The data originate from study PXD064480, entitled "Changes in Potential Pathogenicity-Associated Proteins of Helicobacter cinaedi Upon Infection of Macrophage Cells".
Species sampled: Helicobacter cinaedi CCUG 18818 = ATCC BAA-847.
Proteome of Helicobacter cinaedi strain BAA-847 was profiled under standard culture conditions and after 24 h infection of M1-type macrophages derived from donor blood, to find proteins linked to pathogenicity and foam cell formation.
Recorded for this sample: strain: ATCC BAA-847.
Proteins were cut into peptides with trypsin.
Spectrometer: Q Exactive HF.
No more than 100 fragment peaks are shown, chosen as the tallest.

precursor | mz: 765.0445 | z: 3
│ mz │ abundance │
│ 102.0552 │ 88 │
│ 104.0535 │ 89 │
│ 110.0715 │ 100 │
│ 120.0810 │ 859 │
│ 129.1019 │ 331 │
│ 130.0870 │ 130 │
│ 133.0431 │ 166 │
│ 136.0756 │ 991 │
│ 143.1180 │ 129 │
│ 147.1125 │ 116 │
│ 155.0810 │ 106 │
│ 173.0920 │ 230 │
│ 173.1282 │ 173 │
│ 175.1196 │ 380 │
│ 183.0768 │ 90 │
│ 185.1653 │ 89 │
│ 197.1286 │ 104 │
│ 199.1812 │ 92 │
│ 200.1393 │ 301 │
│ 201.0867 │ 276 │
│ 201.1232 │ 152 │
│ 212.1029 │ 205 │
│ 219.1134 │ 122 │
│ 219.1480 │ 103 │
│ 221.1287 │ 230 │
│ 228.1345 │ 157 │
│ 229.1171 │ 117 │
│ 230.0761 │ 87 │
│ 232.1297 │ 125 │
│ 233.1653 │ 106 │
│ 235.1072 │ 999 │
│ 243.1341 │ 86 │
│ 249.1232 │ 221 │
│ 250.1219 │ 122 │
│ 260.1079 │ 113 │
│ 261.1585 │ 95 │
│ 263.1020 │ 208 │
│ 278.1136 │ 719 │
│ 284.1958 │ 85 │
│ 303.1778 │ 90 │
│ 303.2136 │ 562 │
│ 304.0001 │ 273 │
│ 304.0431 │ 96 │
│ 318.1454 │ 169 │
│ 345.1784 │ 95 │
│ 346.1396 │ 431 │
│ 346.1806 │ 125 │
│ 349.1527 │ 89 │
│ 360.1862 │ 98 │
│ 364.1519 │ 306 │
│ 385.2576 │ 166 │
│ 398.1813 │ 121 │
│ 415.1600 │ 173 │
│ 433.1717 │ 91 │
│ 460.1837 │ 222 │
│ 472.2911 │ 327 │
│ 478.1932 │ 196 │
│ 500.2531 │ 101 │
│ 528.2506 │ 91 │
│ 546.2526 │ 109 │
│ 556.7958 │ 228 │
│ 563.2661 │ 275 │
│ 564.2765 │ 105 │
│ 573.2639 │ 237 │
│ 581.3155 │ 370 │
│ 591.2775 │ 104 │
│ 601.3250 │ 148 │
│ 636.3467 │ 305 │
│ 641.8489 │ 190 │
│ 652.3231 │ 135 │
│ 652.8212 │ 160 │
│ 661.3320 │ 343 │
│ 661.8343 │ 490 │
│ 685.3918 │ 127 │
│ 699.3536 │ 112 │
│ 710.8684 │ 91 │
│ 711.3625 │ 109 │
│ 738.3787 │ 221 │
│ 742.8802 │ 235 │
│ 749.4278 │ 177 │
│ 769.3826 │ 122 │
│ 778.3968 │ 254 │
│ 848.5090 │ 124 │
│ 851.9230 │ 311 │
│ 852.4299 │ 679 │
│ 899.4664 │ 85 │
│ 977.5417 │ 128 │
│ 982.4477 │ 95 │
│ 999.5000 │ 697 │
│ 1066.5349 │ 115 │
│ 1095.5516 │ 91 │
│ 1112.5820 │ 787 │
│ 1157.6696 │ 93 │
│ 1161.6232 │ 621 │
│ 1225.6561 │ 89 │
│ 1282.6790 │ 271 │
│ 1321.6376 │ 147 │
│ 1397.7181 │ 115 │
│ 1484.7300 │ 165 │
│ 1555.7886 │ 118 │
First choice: EAYNIFASN[Deamidated]GILFNHESPIR (confidence 99%)
Precursor mass error: -2.5 ppm
Matched intensity: 56%
Cleavages seen: 17 of 19
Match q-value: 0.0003
From protein: GDP-mannose 4,6-dehydratase (gmd, A0AAI8MMV8)
Species: Helicobacter cinaedi
Order not shown by the fragments: E1-A2, P18-I19
Peak identities:
ion	m/z
internal-AY	235.1072
immonium Y	136.0756
immonium F	120.0810
y_9	1112.5820
internal-YN	278.1136
y_8	999.5000
y_7	852.4299
b_3-H2O	346.1396
y_1	175.1196
y_4	472.2911
y_15(2+)	851.9230
b_3	364.1519
b_2	201.0867
y_11	1282.6790
y_14(2+)	778.3968
b_5-H2O	573.2639
y_13(2+)	742.8802
a_2	173.0920
y_9(2+)	556.7958
b_4-H2O	460.1837
y_6	738.3787
b_4	478.1932
y_11(2+)	641.8489
y_3	385.2576
y_13	1484.7300
y_4-NH3(2+)	228.1345
y_5	601.3250
y_14-H2O(2+)	769.3826
internal-FA	219.1134
y_14	1555.7886
y_12	1397.7181
y_12(2+)	699.3536
internal-IF-CO	233.1653
b_5	591.2775
y_8(2+)	500.2531
immonium H	110.0715
internal-IF	261.1585
y_9-NH3	1095.5516
b_2-H2O	183.0768
internal-AYN	349.1527
y_10	1225.6561
a_1	102.0552
internal-GIL	284.1958
y_16-H2O(2+)	899.4664